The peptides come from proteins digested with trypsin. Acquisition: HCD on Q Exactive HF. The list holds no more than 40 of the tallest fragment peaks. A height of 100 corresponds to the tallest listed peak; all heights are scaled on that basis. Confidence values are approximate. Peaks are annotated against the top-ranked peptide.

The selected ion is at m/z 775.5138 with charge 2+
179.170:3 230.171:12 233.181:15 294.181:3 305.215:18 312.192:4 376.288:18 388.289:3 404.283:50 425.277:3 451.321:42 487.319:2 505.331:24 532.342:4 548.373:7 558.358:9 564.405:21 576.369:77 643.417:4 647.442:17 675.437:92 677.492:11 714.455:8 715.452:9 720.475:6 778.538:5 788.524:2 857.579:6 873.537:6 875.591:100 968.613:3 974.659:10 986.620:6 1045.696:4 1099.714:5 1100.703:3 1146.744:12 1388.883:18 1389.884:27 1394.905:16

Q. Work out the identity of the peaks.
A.
451.321  y1 +K[+304.2071]
564.405  y2 +L
677.492  y3 +L
778.538  y4 +T
875.591  y5 +P
974.659  y6 +V
1045.696  y7 +A
1146.744  y8 +T
404.283  b1 +[+304.2071]-V
505.331  b2 +T
576.369  b3 +A
675.437  b4 +V
873.537  b6 +PT
986.620  b7 +L
1099.714  b8 +L
857.579  y5-H2O
487.319  b2-H2O
558.358  b3-H2O
968.613  b7-H2O
376.288  a1
548.373  a3
647.442  a4
294.181  internal-PTL-H2O
312.192  internal-PTL
425.277  internal-PTLL
305.215  whole tag

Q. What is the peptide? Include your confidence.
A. [+304.2071]-VTAVPTLLK[+304.2071] (confidence 99%)

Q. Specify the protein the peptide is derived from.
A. Thioredoxin domain-containing protein 17 (TXNDC17, Q9BRA2), residues 90 to 98.

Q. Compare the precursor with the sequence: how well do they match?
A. Against the calculated m/z of 775.5123, the error is +2.0 ppm.

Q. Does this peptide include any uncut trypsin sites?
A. It has none.